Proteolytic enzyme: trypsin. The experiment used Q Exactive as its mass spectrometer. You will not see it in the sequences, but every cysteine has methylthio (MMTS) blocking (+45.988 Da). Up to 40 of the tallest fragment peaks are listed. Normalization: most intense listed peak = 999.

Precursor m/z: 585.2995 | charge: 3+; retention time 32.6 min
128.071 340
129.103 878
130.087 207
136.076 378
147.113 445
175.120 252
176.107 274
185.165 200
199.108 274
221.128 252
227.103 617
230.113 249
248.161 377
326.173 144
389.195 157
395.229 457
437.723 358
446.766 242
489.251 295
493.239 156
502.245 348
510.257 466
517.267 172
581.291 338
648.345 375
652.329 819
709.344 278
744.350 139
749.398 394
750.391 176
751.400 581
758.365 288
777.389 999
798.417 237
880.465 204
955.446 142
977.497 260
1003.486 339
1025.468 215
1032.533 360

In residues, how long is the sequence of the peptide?
15 residues in total.

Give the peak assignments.
  129.103 y1-H2O
  130.087 y1-NH3
  147.113 y1
  199.108 int EP-CO
  227.103 int EP
  248.161 y2
  326.173 int PEV
  389.195 b6++
  395.229 y3
  437.723 b7++
  489.251 y9++
  502.245 b8++
  510.257 y4
  581.291 y5
  648.345 b5
  652.329 y6
  749.398 a6
  751.400 y7
  777.389 b6
  977.497 y9
  1003.486 b8

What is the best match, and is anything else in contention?
RKFSEEPEVAAN(deam)FTK, probability 0.99

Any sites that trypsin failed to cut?
After R1 and K2; 2 in total.

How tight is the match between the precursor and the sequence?
Calc. m/z 585.2967, error +4.8 ppm.

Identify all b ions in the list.
b5, b6, b7 and b8.